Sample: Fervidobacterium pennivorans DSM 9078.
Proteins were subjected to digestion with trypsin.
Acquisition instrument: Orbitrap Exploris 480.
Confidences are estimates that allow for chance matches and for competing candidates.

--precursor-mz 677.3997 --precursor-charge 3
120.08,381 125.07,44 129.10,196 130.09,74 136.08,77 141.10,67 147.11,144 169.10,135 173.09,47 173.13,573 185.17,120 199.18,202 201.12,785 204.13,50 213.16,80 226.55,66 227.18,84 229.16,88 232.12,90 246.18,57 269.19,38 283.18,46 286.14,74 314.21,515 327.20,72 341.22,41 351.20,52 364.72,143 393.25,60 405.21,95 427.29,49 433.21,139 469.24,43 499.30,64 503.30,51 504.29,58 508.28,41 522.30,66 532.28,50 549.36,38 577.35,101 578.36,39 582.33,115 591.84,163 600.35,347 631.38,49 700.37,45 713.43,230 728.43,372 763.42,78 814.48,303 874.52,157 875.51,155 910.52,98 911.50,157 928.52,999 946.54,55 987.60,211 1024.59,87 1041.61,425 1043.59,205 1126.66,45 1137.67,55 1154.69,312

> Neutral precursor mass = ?
By the relation M = (m/z − 1.00728) × 3, M is 2029.177 Da.

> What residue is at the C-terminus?
Lysine (K).

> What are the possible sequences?
IVNIHPSLLPAFPGKDAIK
Conf.: confident

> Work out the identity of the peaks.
[(928.52, "y9-H2O"), (201.12, "internal-SL"), (173.13, "internal-SL-CO"), (314.21, "y3-NH3"), (120.08, "immonium F"), (728.43, "y7"), (987.60, "b9"), (1043.59, "y10"), (199.18, "internal-LL-CO"), (129.10, "y1-H2O"), (874.52, "b8"), (875.51, "y8"), (147.11, "y1"), (364.72, "y7 2+"), (169.10, "internal-PA"), (185.17, "a2"), (582.33, "internal-PGKDAI"), (577.35, "b5"), (227.18, "internal-LL"), (213.16, "b2"), (130.09, "y1-NH3"), (327.20, "b3"), (141.10, "internal-PA-CO"), (522.30, "y10 2+"), (946.54, "y9"), (631.38, "y6"), (283.18, "internal-PGK"), (469.24, "internal-PGKDA"), (549.36, "a5")]

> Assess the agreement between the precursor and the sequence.
Theory gives m/z 677.3981; the error is then +2.4 ppm.